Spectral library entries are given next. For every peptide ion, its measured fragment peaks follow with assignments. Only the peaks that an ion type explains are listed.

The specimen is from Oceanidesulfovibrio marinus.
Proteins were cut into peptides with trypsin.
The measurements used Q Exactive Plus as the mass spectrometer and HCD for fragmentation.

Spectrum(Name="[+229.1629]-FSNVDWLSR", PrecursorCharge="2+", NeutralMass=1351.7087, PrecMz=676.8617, masses=[112.087,120.081,158.092,159.091,175.119,214.118,230.170,245.124,262.151,301.149,349.243,358.209,377.238,464.270,544.286,561.314,578.312,667.854,668.353,792.408,889.451,976.481,978.487,1091.572], heights=[65,482,145,271,534,48,687,152,62,31,86,44,172,58,29,1000,81,152,158,817,33,113,130,65], assignment=["immonium R-NH3","immonium F","y1-NH3","immonium W","y1","internal NV","tag ion","y2-NH3","y2","internal SNV","a1","y3-NH3","b1","b2","y4-NH3","y4","b3","parent-H2O++","parent-NH3++","b5","y7","y8","b6","b7"])
Confidence: very strong

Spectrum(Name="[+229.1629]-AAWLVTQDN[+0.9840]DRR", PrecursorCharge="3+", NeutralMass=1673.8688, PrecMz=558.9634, masses=[101.071,112.087,158.092,159.091,166.113,175.119,183.112,201.123,215.114,223.627,230.114,230.170,272.135,272.626,273.212,281.140,301.206,314.193,331.219,344.249,372.243,387.162,402.683,429.220,446.247,453.206,530.329,543.265,544.249,552.956,553.291,561.273,643.413,659.277,671.407,750.885,751.392,770.472,787.337,871.528,887.397,888.384,905.407,1114.605,1229.634,1344.659], heights=[27,45,12,24,1000,171,11,14,29,727,23,121,24,50,16,328,51,22,89,12,91,11,12,24,26,37,20,22,22,34,39,55,13,23,263,11,13,103,15,25,12,25,13,54,53,65], assignment=["immonium Q","immonium R-NH3","y1-NH3","immonium W","y2++","y1","internal VT-H2O","internal VT","y3-NH3++","y3++","internal TQ","tag ion","y4-H2O++","y4-NH3++","a1","y4++","b1","y2-NH3","y2","a2","b2","internal N[+0.9840]DR","y6++","y3-NH3","y3","y7++","a3","y4-H2O","y4-NH3","parent-H2O+++","parent-NH3+++","y4","a4","y5-NH3","b4","b11++","b11++ iso1","b5","y6-NH3","b6","y7-H2O","y7-NH3","y7","b8","b9","b10"])
Confidence: very strong

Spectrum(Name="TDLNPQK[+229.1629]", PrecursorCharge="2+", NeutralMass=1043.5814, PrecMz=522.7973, masses=[189.087,199.071,217.081,230.170,312.154,330.164,343.160,358.218,376.275,444.209,487.306,504.333,601.386,715.430], heights=[79,32,331,506,44,134,30,57,578,55,45,148,1000,88], assignment=["a2","b2-H2O","b2","tag ion","b3-H2O","b3","internal DLN","y4++","y1","b4","y2-NH3","y2","y3","y4"])
Confidence: very strong

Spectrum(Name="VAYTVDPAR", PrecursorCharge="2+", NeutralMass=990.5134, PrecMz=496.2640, masses=[112.087,136.076,143.118,158.092,169.097,171.113,173.128,175.119,183.113,201.123,207.113,215.103,229.130,235.108,237.123,246.157,247.108,265.118,316.150,318.145,325.199,326.182,334.177,336.156,343.208,402.206,417.212,435.226,437.722,441.209,458.236,557.304,658.351,803.403,821.415,892.451], heights=[32,754,379,51,19,289,26,314,13,19,59,10,12,20,130,13,52,102,10,19,19,69,17,20,1000,47,27,12,24,22,131,198,274,25,240,102], assignment=["immonium R-NH3","immonium Y","a2","y1-NH3","internal PA","b2","internal TV-CO","y1","internal TV-H2O","internal TV","internal AY-CO","internal VD","y2-NH3","internal AY","internal YT-CO","y2","internal YT-H2O","internal YT","internal TVD","internal AYT-H2O","y3-H2O","y3-NH3","b3","internal AYT","y3","y7-H2O++","b4-H2O","b4","y8-H2O++","y4-NH3","y4","y5","y6","y7-H2O","y7","y8"])
Confidence: very strong